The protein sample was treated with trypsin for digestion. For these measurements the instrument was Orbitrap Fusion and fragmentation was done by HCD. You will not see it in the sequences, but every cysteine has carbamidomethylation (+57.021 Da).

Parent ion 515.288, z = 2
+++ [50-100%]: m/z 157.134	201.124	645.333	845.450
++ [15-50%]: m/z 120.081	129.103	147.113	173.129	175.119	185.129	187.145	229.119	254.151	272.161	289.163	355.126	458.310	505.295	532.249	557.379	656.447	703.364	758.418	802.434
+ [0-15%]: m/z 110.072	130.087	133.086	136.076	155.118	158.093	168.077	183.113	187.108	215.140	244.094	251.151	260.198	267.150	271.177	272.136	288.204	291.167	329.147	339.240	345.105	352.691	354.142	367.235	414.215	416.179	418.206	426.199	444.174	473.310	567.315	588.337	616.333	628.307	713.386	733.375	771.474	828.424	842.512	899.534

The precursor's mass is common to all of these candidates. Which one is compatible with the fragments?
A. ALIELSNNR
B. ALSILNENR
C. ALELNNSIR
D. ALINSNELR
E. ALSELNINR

B - ALSILNENR. Matching the b and y ions to the spectrum gives 4 for A, 9 for B, 4 for C, 4 for D and 6 for E.

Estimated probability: 99%
Fragment assignments: 157.13 = a2 | 158.09 = y1-NH3 | 173.13 = LS-CO internal | 175.12 = y1 | 183.11 = LS-H2O internal | 185.13 = b2 | 201.12 = LS internal | 244.09 = NE internal | 254.15 = b3-H2O | 272.14 = y2-NH3 | 272.16 = b3 | 289.16 = y2 | 367.24 = b4-H2O | 418.21 = y3 | 532.25 = y4 | 628.31 = y5-NH3 | 645.33 = y5 | 758.42 = y6 | 828.42 = y7-NH3 | 845.45 = y7